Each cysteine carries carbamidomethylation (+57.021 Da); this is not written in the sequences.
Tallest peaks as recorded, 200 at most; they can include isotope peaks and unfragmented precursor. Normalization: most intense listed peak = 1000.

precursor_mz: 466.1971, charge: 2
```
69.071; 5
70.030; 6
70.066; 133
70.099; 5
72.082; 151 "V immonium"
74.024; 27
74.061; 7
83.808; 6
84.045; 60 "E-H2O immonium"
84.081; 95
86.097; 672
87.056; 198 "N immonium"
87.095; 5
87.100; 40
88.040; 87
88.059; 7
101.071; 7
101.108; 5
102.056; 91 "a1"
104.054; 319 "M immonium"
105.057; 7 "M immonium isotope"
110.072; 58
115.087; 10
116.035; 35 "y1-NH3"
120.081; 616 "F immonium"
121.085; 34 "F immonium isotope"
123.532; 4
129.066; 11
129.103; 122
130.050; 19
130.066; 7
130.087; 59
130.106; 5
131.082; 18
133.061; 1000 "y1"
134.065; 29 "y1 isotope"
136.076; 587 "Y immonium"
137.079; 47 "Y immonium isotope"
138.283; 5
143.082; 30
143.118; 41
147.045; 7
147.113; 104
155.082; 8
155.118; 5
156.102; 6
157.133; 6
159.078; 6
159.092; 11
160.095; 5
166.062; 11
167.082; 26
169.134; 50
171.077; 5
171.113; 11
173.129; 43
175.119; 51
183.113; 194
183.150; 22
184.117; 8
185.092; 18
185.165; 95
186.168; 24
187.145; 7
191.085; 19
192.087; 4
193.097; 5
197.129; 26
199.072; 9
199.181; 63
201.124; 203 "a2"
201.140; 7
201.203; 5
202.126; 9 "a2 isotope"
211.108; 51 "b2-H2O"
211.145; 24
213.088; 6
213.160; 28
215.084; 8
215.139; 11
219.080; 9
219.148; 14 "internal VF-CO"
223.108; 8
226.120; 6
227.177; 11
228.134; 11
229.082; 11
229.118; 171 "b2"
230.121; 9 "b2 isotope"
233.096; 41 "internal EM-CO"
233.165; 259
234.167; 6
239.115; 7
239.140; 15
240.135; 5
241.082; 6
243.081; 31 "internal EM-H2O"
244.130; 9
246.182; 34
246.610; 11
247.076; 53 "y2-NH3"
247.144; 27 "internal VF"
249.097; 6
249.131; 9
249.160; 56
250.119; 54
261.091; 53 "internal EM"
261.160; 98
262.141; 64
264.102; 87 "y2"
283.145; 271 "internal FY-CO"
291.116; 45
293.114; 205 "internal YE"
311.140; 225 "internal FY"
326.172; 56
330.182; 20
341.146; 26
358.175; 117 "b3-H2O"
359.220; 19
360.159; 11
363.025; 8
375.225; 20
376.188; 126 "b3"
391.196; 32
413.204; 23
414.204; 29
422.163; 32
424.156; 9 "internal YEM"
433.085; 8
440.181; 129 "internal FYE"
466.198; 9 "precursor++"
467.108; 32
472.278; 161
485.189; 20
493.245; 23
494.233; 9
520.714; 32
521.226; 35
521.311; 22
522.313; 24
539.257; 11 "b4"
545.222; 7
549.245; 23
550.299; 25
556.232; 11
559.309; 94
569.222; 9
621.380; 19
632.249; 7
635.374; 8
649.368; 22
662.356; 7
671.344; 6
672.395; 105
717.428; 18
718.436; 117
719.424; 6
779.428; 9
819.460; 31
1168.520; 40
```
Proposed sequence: EVFYEMN
Estimated probability: 90%
Monoisotopic mass: 930.3793 Da | Precursor mass error: +0.4 ppm | Share of listed intensity explained: 53% | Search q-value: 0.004 | Source protein: Pyruvate carboxylase (SMACR_05967, A0A8S8ZUM7) | Location: 1045-1051 | Protein's organism: Sordaria macrospora

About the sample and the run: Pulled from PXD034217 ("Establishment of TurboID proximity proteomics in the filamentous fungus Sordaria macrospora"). Source organism: Sordaria macrospora. Experimental condition: material: mycelium; medium: Sordaria Westergaard's medium with 50 nM biotin and 40 mg/L arginine; time: 4 days growth; treatment: biotin boost 10 µM, 30 min; extract: biotin affinity purification (Strep-Tactin). Protease for the digest: trypsin. Data acquired on Q Exactive HF. Processing: isotope clusters collapsed and converted to charge 1; other peaks left as measured.